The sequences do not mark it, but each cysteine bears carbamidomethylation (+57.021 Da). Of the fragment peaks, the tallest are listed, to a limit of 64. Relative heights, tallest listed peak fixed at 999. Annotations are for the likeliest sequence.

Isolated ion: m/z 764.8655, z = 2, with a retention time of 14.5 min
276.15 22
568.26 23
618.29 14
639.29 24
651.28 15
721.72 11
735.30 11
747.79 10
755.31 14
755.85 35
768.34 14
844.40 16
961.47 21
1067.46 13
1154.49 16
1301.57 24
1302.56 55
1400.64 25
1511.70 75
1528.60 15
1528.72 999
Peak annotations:
568.26  y4
639.29  y5 +A
768.34  y6 +E
1067.46  y9 +GNQ
1154.49  y10 +S
1301.57  y11 +F
651.28  y11^2
1400.64  y12 +V
961.47  b9
618.29  b11-H2O^2
1528.72  precursor
Leading candidate: KVFSGNQEAYEEK
Assignment confidence: 90%
Theoretical neutral mass: 1527.7205 Da
Mass error: -2.7 ppm
Bond coverage: 7 of 12
Measured neutral mass: 1527.716 Da

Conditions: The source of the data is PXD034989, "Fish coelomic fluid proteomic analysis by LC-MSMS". enzyme=trypsin. Measurements were performed with timsTOF Pro as the instrument.